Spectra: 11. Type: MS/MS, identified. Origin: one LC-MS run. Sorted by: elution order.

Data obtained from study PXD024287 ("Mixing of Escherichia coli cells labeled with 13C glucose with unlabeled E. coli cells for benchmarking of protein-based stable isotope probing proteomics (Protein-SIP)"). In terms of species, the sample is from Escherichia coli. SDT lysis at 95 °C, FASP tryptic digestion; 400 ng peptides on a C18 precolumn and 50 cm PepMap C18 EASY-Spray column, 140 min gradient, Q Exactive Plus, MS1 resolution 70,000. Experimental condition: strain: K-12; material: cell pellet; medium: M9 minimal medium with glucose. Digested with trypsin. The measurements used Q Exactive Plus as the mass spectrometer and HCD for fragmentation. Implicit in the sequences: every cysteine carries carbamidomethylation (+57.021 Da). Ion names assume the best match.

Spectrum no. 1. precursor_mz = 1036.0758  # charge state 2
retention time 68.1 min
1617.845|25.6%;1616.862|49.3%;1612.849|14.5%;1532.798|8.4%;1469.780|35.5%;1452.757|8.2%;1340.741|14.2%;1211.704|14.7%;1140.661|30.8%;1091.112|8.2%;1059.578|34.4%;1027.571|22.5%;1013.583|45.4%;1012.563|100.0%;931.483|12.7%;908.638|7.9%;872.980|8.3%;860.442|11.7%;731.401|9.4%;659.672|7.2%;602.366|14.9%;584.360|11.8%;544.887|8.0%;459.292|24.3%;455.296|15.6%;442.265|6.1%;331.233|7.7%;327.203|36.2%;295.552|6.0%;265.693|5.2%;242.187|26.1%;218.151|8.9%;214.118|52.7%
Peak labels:
mz,ion
218.151,y2
331.233,y3
459.292,y4
1012.563,y9
1140.661,y10
1211.704,y11
1340.741,y12
1469.780,y13
1616.862,y14
872.980,y15 2+
214.118,b2
327.203,b3
455.296,b4
602.366,b5
731.401,b6
860.442,b7
931.483,b8
1059.578,b9
1612.849,b14
442.265,y4-NH3
1452.757,y13-NH3
584.360,b5-H2O
1027.571,parent-NH3 2+
242.187,int(LK)
Potential peptides:
* VNLKFEEAKPVLEDQLAK (prob. 99%)
Modified residues: none; Intensity explained: 82%; Backbone bonds with an ion: 11 of 17

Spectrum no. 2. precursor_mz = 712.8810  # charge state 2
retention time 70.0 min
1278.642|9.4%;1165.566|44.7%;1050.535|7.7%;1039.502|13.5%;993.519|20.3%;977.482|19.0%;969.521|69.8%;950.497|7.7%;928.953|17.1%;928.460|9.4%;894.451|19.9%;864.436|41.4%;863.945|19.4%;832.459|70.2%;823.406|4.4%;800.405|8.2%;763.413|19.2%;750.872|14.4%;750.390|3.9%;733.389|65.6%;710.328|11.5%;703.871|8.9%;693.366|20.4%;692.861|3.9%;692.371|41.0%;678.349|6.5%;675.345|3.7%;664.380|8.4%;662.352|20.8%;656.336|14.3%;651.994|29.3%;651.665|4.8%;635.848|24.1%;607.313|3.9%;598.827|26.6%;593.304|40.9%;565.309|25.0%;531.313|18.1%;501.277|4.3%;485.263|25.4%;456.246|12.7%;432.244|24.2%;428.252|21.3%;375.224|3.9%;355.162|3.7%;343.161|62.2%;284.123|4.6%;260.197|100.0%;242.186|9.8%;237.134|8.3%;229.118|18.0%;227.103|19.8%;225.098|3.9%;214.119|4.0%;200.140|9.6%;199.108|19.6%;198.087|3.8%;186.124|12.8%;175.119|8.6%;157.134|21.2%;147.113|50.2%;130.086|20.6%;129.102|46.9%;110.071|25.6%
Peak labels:
mz,ion
147.113,y1
260.197,y2
375.224,y3
432.244,y4
531.313,y5
662.352,y6
733.389,y7
832.459,y8
969.521,y9
485.263,y9 2+
598.827,y11 2+
656.336,y12 2+
229.118,b2
343.161,b3
456.246,b4
593.304,b5
692.371,b6
763.413,b7
894.451,b8
993.519,b9
1050.535,b10
1165.566,b11
1278.642,b12
129.102,y1-H2O
130.086,y1-NH3
242.186,y2-H2O
675.345,b6-NH3
428.252,a4
565.309,a5
664.380,a6
703.871,parent-H2O 2+
237.134,int(HV)
110.071,imm. H
Potential peptides:
* LDNLHVAMVGDLK (prob. 99%)
Modified residues: none; Intensity explained: 72%; Backbone bonds with an ion: 12 of 12

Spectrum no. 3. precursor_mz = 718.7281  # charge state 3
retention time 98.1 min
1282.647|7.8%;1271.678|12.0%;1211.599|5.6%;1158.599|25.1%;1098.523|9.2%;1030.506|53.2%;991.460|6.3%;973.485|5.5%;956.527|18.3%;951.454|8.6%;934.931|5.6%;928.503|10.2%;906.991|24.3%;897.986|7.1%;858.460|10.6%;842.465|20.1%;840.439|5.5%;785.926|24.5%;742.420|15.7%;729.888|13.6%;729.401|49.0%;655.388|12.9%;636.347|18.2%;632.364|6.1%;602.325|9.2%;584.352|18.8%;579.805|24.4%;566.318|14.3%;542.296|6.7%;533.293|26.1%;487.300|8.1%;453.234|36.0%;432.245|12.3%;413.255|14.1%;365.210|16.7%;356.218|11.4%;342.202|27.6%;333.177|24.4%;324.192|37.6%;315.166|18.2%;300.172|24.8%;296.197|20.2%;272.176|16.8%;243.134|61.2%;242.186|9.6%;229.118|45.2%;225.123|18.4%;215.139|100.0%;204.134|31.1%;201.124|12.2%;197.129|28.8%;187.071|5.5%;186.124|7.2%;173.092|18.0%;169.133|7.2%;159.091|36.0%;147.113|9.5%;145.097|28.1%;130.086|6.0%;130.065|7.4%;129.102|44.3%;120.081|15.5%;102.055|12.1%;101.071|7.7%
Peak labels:
mz,ion
147.113,y1
204.134,y2
333.177,y3
432.245,y4
533.293,y5
632.364,y6
365.210,y7 2+
858.460,y8
973.485,y9
1030.506,y10
1158.599,y11
579.805,y11 2+
1271.678,y12
636.347,y12 2+
785.926,y14 2+
842.465,y15 2+
906.991,y16 2+
956.527,y17 2+
243.134,b2
342.202,b3
129.102,y1-H2O
130.086,y1-NH3
186.124,y2-H2O
315.166,y3-H2O
840.439,y8-H2O
897.986,y16-H2O 2+
225.123,b2-H2O
324.192,b3-H2O
453.234,b4-H2O
566.318,b5-H2O
102.055,a1
215.139,a2
169.133,int(PV-CO)
187.071,int(EG)
197.129,int(PV)
201.124,int(VT)
229.118,int(VE)
242.186,int(LK)
272.176,int(LW-CO)
300.172,int(LW)
356.218,int(ELL)
413.255,int(LLW)
542.296,int(ELLW)
159.091,imm. W
Potential peptides:
* ELVELLWLKGDEPVTVEGK (prob. 99%)
Modified residues: none; Intensity explained: 78%; Backbone bonds with an ion: 16 of 18

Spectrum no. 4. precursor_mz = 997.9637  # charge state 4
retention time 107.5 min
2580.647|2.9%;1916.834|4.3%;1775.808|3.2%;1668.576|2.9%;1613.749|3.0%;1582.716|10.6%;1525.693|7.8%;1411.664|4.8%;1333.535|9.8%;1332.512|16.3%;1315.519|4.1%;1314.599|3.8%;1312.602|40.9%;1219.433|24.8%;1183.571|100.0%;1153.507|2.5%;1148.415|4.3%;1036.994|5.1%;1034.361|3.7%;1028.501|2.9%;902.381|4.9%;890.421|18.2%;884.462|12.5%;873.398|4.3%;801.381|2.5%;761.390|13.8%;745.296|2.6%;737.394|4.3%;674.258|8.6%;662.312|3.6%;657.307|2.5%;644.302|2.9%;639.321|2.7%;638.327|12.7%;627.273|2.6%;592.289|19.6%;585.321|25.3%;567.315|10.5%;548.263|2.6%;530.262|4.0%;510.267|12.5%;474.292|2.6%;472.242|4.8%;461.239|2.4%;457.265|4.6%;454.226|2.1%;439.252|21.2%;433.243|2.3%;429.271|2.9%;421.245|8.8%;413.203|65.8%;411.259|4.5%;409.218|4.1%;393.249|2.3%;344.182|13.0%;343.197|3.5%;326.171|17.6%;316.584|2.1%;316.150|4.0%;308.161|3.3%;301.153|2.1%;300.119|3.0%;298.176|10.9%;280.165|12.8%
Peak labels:
mz,ion
409.218,y3
510.267,y4
638.327,y5
737.394,y6
884.462,y7
1183.571,y10
592.289,y10 2+
1312.602,y11
1411.664,y12
1775.808,y15
1036.994,y18 2+
344.182,b3
457.265,b4
585.321,b5
1916.834,b18
326.171,b3-H2O
439.252,b4-H2O
567.315,b5-H2O
429.271,a4
280.165,int(PVT-H2O)
298.176,int(PVT)
300.119,int(PSD)
343.197,int(TIQ)
411.259,int(LPVT)
413.203,int(VEPS)
461.239,int(PVTY)
662.312,int(PVTYSN)
Potential peptides:
* ELTIQPGCSSGQACENALPVTYSNVEPSDFVQTFSR (prob. 90%)
Modified residues: only the fixed ones; Intensity explained: 67%; Backbone bonds with an ion: 13 of 35

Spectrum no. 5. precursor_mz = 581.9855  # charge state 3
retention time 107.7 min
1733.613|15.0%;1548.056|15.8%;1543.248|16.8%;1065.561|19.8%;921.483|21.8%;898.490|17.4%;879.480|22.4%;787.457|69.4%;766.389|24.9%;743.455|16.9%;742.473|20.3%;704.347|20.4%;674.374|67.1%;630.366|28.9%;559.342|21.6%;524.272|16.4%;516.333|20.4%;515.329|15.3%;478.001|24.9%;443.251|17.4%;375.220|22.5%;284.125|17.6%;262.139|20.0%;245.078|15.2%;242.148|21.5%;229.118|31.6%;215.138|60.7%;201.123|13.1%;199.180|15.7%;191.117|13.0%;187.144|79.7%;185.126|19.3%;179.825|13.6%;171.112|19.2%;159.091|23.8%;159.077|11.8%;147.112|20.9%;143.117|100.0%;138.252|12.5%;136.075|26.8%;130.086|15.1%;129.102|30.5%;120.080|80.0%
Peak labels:
mz,ion
147.112,y1
262.139,y2
375.220,y3
559.342,y5
674.374,y6
787.457,y7
171.112,b2
129.102,y1-H2O
130.086,y1-NH3
898.490,y8-NH3
143.117,a2
443.251,int(TLLD)
Potential peptides:
* AVTLLDESQLDALLDK (prob. 90%)
Modified residues: none; Intensity explained: 36%; Backbone bonds with an ion: 7 of 15

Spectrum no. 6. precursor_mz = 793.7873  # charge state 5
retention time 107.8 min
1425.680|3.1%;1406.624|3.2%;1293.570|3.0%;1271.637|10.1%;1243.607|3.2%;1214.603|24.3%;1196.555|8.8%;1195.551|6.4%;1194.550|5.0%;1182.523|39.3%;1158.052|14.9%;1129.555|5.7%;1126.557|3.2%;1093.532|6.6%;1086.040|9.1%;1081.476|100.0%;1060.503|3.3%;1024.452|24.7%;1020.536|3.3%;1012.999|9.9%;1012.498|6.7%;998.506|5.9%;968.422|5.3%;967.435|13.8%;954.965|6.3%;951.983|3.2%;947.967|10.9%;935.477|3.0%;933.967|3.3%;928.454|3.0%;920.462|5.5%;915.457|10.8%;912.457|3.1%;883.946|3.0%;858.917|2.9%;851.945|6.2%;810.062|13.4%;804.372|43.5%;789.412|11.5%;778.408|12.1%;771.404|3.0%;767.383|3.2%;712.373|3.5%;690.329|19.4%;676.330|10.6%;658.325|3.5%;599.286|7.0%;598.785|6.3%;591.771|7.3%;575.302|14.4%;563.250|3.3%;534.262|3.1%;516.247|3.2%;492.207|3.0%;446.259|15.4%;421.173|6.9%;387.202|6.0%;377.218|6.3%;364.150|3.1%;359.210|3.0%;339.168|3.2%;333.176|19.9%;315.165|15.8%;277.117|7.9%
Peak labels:
mz,ion
333.176,y3
446.259,y4
575.302,y5
690.329,y6
804.372,y7
967.435,y8
1024.452,y9
1081.476,y10
1182.523,y11
591.771,y11 2+
534.262,b5
676.330,b7
789.412,b8
915.457,b17 2+
1020.536,b19 2+
1086.040,b20 2+
1214.603,b22 2+
810.062,b22 3+
928.454,b25 3+
315.165,y3-H2O
1293.570,y12-NH3
1406.624,y13-H2O
387.202,b4-H2O
516.247,b5-H2O
658.325,b7-H2O
771.404,b8-H2O
277.117,int(FE)
364.150,int(SFE)
421.173,int(GSFE)
599.286,int(PLMQE)
712.373,int(PLMQEI)
Potential peptides:
* IGSFEAALLAYVDRDHAPLMQEINQTGGYNDEIEGK (prob. 90%)
Modified residues: none; Intensity explained: 71%; Backbone bonds with an ion: 16 of 35

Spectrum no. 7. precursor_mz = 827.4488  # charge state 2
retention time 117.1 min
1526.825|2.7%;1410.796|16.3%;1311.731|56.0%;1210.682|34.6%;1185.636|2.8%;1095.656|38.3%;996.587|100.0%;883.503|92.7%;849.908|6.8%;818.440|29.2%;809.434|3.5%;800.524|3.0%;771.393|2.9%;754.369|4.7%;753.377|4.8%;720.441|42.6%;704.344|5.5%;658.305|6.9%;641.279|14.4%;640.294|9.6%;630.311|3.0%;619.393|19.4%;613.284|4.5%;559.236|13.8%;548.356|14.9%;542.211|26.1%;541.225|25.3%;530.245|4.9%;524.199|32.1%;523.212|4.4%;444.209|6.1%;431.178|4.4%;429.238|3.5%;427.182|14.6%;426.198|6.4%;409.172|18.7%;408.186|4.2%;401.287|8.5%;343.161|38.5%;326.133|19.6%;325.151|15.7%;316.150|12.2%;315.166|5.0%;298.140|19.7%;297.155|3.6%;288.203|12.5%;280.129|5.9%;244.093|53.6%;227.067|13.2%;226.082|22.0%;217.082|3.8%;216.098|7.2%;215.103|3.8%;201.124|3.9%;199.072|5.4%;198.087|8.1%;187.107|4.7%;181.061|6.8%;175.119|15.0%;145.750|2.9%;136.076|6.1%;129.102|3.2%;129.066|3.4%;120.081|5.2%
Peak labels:
mz,ion
175.119,y1
288.203,y2
401.287,y3
548.356,y4
619.393,y5
720.441,y6
883.503,y7
996.587,y8
1095.656,y9
1210.682,y10
1311.731,y11
1410.796,y12
244.093,b2
343.161,b3
444.209,b4
559.236,b5
658.305,b6
771.393,b7
226.082,b2-H2O
227.067,b2-NH3
325.151,b3-H2O
326.133,b3-NH3
426.198,b4-H2O
427.182,b4-NH3
541.225,b5-H2O
542.211,b5-NH3
640.294,b6-H2O
641.279,b6-NH3
753.377,b7-H2O
754.369,b7-NH3
216.098,a2
315.166,a3
630.311,a6
818.440,parent-H2O 2+
187.107,int(DV-CO)
199.072,int(TD-H2O)
201.124,int(VT)
215.103,int(DV)
217.082,int(TD)
298.140,int(DVT-H2O)
316.150,int(DVT)
429.238,int(TDVL)
431.178,int(DVTD)
120.081,imm. F
136.076,imm. Y
Potential peptides:
* QDVTDVLYTAFILR (prob. 99%)
Modified residues: none; Intensity explained: 87%; Backbone bonds with an ion: 12 of 13

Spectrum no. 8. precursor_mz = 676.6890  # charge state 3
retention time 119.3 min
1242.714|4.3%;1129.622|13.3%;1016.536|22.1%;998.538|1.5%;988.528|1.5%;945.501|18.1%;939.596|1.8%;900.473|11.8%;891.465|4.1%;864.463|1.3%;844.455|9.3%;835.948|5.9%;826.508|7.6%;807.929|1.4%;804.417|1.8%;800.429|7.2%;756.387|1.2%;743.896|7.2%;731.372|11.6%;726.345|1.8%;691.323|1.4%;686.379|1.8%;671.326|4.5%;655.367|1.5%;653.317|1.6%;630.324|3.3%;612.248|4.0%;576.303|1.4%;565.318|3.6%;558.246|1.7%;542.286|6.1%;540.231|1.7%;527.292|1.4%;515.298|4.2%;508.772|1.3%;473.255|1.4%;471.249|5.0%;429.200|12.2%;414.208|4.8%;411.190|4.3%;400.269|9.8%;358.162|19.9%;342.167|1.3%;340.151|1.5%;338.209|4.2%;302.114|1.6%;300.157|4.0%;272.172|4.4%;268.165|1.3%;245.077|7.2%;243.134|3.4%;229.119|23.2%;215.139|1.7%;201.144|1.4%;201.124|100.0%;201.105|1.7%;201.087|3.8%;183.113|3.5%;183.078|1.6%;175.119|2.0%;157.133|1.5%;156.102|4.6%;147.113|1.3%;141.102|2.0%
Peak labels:
mz,ion
175.119,y1
272.172,y2
400.269,y3
515.298,y4
630.324,y5
731.372,y6
844.455,y7
945.501,y8
473.255,y8 2+
1016.536,y9
508.772,y9 2+
1129.622,y10
565.318,y10 2+
1242.714,y11
686.379,y12 2+
743.896,y13 2+
800.429,y14 2+
835.948,y15 2+
900.473,y16 2+
229.119,b2
358.162,b3
429.200,b4
542.286,b5
998.538,y9-H2O
891.465,y16-H2O 2+
340.151,b3-H2O
411.190,b4-H2O
201.124,a2
183.078,int(EA-H2O)
201.087,int(EA)
215.139,int(TL)
243.134,int(IE)
245.077,int(DE)
300.157,int(ALD)
471.249,int(LDEL)
Potential peptides:
* DIEALDELLATLTDDKPR (prob. 99%)
Modified residues: none; Intensity explained: 84%; Backbone bonds with an ion: 16 of 17

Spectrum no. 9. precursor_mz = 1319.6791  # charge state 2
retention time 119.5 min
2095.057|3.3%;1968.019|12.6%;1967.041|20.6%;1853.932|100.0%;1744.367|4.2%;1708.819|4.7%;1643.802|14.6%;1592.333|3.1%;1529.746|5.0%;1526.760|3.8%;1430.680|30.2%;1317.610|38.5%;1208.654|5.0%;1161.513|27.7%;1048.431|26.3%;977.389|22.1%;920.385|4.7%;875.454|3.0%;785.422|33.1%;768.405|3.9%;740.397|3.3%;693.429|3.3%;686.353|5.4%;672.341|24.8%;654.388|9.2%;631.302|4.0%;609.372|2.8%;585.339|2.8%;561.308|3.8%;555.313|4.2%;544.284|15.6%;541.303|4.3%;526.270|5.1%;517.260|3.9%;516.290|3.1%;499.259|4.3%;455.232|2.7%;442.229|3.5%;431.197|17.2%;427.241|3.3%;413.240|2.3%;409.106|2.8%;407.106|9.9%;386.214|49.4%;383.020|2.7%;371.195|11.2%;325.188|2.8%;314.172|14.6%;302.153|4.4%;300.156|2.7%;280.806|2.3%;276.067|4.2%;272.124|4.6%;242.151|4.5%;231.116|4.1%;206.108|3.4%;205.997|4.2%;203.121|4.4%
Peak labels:
mz,ion
386.214,y4
517.260,y5
631.302,y6
920.385,y8
977.389,y9
1048.431,y10
1161.513,y11
1317.610,y13
1430.680,y14
1529.746,y15
1643.802,y16
1853.932,y18
1967.041,y19
2095.057,y20
231.116,b2
302.153,b3
431.197,b4
544.284,b5
672.341,b6
785.422,b7
1208.654,b11
526.270,b5-H2O
768.405,b7-NH3
203.121,a2
242.151,int(LQ)
300.156,int(VAE)
314.172,int(AEL)
325.188,int(PIN)
371.195,int(ELQ)
413.240,int(VAEL)
442.229,int(AELQ)
Potential peptides:
* MVAELQLPINVIGVLAGCENMPGGR (prob. 99%)
Modified residues: only the fixed ones; Intensity explained: 81%; Backbone bonds with an ion: 17 of 24

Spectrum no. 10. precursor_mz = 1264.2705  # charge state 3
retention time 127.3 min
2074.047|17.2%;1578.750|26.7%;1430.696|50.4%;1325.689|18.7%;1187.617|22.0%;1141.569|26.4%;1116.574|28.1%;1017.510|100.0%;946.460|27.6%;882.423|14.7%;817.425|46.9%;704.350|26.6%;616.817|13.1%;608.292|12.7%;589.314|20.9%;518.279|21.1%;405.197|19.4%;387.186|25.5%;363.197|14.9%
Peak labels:
mz,ion
405.197,y3
518.279,y4
589.314,y5
704.350,y6
817.425,y7
946.460,y8
1017.510,y9
1116.574,y10
1187.617,y11
1430.696,y13
1141.569,b11
1325.689,b13
387.186,y3-H2O
882.423,b9-NH3
Potential peptides:
* QGLEDVSGLLELAVEADDEETFNEAVAELDALEEK (prob. 90%)
Modified residues: none; Intensity explained: 84%; Backbone bonds with an ion: 12 of 34

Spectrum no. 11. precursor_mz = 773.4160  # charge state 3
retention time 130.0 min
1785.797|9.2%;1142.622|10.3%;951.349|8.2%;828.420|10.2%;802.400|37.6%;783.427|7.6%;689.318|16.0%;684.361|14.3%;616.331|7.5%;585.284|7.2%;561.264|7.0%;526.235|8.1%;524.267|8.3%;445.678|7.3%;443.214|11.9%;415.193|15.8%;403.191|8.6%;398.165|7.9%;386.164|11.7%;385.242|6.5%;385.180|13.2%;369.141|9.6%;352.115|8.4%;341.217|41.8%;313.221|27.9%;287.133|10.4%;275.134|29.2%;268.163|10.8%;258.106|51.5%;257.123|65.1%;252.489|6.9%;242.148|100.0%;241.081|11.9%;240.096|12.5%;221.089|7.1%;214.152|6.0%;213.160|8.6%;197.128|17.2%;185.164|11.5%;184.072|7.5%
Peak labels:
mz,ion
275.134,y2
403.191,y3
561.264,y5
689.318,y6
802.400,y7
242.148,b3
341.217,b4
684.361,b7
783.427,b8
257.123,y2-H2O
258.106,y2-NH3
385.180,y3-H2O
386.164,y3-NH3
1142.622,b11-H2O
214.152,a3
313.221,a4
185.164,int(LV-CO)
213.160,int(LV)
287.133,int(QSA)
415.193,int(QSAQ)
443.214,int(LVDD)
Potential peptides:
* GALVDDIVYTIALTAIQSAQQQ (prob. 90%)
Modified residues: none; Intensity explained: 75%; Backbone bonds with an ion: 9 of 21